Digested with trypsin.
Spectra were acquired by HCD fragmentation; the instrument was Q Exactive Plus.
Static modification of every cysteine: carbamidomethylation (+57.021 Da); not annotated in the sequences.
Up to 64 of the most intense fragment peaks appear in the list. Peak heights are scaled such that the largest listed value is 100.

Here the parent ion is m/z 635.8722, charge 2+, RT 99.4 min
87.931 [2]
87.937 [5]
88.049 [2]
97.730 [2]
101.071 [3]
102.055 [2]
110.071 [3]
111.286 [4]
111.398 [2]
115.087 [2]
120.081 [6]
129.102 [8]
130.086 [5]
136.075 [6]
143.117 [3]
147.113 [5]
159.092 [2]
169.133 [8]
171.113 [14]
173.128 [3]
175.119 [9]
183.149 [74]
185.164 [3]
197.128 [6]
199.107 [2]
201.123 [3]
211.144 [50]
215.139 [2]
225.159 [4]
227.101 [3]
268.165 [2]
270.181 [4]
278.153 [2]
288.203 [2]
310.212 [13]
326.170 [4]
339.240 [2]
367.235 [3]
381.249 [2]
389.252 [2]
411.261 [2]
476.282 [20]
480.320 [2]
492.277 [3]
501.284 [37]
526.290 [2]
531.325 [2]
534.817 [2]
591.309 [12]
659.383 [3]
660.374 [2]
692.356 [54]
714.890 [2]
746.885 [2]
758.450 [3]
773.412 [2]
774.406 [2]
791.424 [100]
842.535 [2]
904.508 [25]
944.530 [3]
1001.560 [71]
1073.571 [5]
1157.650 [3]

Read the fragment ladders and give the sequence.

With m/z 635.8722 and charge 2+, the precursor has a neutral mass of 1269.730 Da.

y ladder as read from the C-terminus, with water plus a proton (19.018) as the base:
y1 175.119: +156.101 = R
y2 288.203: +113.084 = L/I
y3 389.252: +101.049 = T
y4 476.282: +87.030 = S
y5 591.309: +115.027 = D
y6 692.356: +101.047 = T
y7 791.424: +99.068 = V
y8 904.508: +113.084 = L/I
y9 1001.560: +97.052 = P
y(n) 1157.650: +156.090 = a gap that could be R, or G + V
The gap from the last y ion to the whole peptide (MH+) is 113.09, which corresponds to L/I

Take a proton (1.007) as the start and read the b series from the N-terminus:
b2 171.113: +170.106 = a gap that could be A + V, or G + L/I
b3 270.181: +99.068 = V
b4 367.235: +97.054 = P
b5 480.320: +113.085 = L/I

Between the cleavages of b 171.113 and y 1157.650, by the precursor mass: 57.02 = G

Matched to LGVPIVTDSTLR, 1269.729 Da calc. These steps cannot tell L from I.

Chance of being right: 0.99
Annotated peaks: y1 175.119, y2 288.203, y3 389.252, y4 476.282, y5 591.309, y6 692.356, y7 791.424, y8 904.508, y9 1001.560, y9++ 501.284, y11 1157.650, b2 171.113, b3 270.181, b4 367.235, b5 480.320, y7-H2O 773.412, y9-H2O++ 492.277, a2 143.117, a4 339.240, internal-VP-CO 169.133, internal-VT-CO 173.128, internal-PI-CO 183.149, internal-VP 197.128, internal-VT 201.123, internal-PI 211.144, internal-TL 215.139, internal-VPI 310.212, internal-PIVT 411.261, internal-PIVTD 526.290